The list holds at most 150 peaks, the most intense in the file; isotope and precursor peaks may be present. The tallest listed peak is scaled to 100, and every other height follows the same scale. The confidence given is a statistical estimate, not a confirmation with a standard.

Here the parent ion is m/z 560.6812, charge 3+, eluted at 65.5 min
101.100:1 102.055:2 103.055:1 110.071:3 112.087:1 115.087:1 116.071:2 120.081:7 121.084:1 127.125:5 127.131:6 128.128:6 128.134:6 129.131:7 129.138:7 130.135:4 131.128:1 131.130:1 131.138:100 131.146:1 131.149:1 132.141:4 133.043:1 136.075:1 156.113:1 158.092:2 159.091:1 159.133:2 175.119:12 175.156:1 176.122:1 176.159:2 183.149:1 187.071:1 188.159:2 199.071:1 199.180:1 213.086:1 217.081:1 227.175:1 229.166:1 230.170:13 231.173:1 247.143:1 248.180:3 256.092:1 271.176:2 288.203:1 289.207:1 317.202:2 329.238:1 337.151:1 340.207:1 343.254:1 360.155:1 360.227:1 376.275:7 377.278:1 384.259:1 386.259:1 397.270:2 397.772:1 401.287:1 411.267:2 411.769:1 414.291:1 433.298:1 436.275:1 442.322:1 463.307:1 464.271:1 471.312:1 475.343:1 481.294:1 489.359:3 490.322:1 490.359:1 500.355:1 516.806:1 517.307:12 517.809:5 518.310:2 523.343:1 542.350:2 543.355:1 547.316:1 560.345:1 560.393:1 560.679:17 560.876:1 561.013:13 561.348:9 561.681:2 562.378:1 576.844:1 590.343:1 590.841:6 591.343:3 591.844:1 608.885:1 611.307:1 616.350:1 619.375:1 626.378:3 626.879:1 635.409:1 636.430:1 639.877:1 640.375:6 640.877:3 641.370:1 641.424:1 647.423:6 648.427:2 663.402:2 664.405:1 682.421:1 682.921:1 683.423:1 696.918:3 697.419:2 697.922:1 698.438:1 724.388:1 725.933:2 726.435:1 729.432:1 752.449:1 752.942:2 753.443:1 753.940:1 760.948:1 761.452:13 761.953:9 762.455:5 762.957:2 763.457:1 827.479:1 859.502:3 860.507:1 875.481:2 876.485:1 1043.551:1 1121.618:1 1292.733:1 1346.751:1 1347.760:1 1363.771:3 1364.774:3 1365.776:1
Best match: (tmt)-SFK(tmt)PDFVLIR [99%]
Modifications: a TMT 6/10/11-plex tag on the N-terminus and a TMT 6/10/11-plex tag on K3
Chemical formula: C75[13C]8H132N16[15N]2O18
Theoretical neutral mass: 1679.0176 Da
Mass error: +2.5 ppm
Explained intensity: 70%
Cleavages seen: 8 of 9
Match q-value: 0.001
Observed mass: 1679.022 Da
Order not fixed by the main ion series: P4-D5
Identified fragments:
  175.119 y1
  288.203 y2
  401.287 y3
  500.355 y4
  647.423 y5
  859.502 y7
  608.885 y8^2
  682.421 y9^2
  317.202 b1
  464.271 b2
  411.267 b3^2
  517.307 b5^2
  590.841 b6^2
  640.375 b7^2
  696.918 b8^2
  158.092 y1-NH3
  271.176 y2-NH3
  384.259 y3-NH3
  289.207 a1
  436.275 a2
  560.679 p^3
  360.155 int(PDF)
  360.227 int(FVL)
  112.087 Imm-R-NH3
  120.081 Imm-F
  230.170 tag ion
  127.125 reporter
  127.131 reporter
  128.128 reporter
  128.134 reporter
  129.131 reporter
  129.138 reporter
  130.135 reporter
  131.130 reporter
  131.138 reporter
  131.146 reporter
  131.149 reporter
  121.084 Imm-F isotope
  132.141 reporter isotope
  176.122 y1 isotope
  231.173 tag ion isotope
  411.769 b3^2 isotope
  517.809 b5^2 isotope
  518.310 b5^2 2nd isotope
  561.013 p^3 isotope
  561.348 p^3 2nd isotope
  561.681 p^3 3rd isotope
  591.343 b6^2 isotope
  591.844 b6^2 2nd isotope
  640.877 b7^2 isotope
  648.427 y5 isotope
  682.921 y9^2 isotope
  683.423 y9^2 2nd isotope
  697.419 b8^2 isotope
  697.922 b8^2 2nd isotope
  860.507 y7 isotope

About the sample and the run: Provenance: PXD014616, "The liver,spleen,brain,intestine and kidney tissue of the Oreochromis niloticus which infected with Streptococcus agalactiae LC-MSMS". This one is from Oreochromis niloticus niloticus. Tissue lysis in urea/SDS, reduction, alkylation, trypsin digestion, TMT labelling, pooling, high-pH reversed-phase fractionation, then nanoLC C18 with Q Exactive MS/MS (m/z 350-1300). Sample conditions: fraction: 10. Digestion: trypsin. Instrument used: Q Exactive. Fragmentation used: HCD.